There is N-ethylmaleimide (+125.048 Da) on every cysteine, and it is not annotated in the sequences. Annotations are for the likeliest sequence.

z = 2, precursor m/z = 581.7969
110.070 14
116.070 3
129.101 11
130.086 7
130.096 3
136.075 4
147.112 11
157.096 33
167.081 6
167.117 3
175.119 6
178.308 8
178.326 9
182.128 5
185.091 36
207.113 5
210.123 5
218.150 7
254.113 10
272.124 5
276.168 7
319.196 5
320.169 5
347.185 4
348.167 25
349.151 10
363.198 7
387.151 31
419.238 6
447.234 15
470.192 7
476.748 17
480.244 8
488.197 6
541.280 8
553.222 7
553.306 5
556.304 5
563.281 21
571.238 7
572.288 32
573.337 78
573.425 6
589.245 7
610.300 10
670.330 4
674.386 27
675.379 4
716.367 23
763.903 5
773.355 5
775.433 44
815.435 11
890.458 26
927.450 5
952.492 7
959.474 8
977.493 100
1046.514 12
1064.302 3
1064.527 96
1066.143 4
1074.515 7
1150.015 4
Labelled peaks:
m/z 147.112: y1+
m/z 218.150: y2+
m/z 319.196: y3+
m/z 553.306: y5+
m/z 716.367: y6+
m/z 815.435: y7+
m/z 952.492: y8+
m/z 476.748: y8++
m/z 348.167: b3+
m/z 447.234: b4+
m/z 610.300: b5+
m/z 773.355: b6+
m/z 129.101: y1-H2O+
m/z 130.086: y1-NH3+
m/z 927.450: b8-H2O+
m/z 320.169: a3+
m/z 419.238: a4+
m/z 110.070: imm H
m/z 136.075: imm Y
First choice: [-17.0265]-QVHVYYATAK (very strong, 98%)
Modified residues: cyclisation to pyroglutamate on the N-terminus
Bond coverage: 8 of 9
Observed mass: 1161.579 Da
Order taken from the database: Q1-V2
Apparently also in the isolation window: PSSDTTPLSTR [z=2] - y1+ 175.119, b2+ 185.091, b3+ 272.124, y2+ 276.168, y3+ 363.198, b4+ 387.151, b5+ 488.197, y5+ 573.337, b6+ 589.245, y6+ 674.386, y7+ 775.433, y8+ 890.458, y9+ 977.493, y10+ 1064.527

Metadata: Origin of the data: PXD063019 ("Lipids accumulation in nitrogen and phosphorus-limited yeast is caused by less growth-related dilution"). Species in the dataset: Yarrowia lipolytica and Rhodotorula toruloides. The proteins were cleaved with trypsin. Fragmentation used: HCD.